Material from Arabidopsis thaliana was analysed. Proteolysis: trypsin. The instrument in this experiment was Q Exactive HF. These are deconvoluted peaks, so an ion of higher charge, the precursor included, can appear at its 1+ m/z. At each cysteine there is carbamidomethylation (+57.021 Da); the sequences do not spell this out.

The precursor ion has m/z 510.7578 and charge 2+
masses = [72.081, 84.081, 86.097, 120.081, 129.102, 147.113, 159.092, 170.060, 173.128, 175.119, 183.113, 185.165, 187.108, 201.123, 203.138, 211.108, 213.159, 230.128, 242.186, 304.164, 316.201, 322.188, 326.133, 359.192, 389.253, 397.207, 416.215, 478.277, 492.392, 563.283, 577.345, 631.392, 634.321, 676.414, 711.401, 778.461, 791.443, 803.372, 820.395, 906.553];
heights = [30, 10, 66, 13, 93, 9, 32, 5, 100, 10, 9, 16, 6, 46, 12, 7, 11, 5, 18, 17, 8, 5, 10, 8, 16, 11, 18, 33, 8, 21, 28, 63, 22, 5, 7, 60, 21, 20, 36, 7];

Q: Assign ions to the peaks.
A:
a2+	173.13
y1-H2O+	129.10
imm L/I	86.10
b2+	201.12
y7+	820.40
imm W	159.09
y6+	634.32
y5+	563.28
y7-NH3+	803.37
y4+	416.22
imm F	120.08
imm K-NH3	84.08
b2-H2O+	183.11
y1+	147.11
y3+	359.19

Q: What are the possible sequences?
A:
* SIWAFGPDK (confidence 90%)

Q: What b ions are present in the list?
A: b2.

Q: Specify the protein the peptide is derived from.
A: 110 kDa U5 small nuclear ribonucleoprotein component CLO (CLO, Q9LNC5), residues 745 to 753 (not unique: other genes encoding it, 6).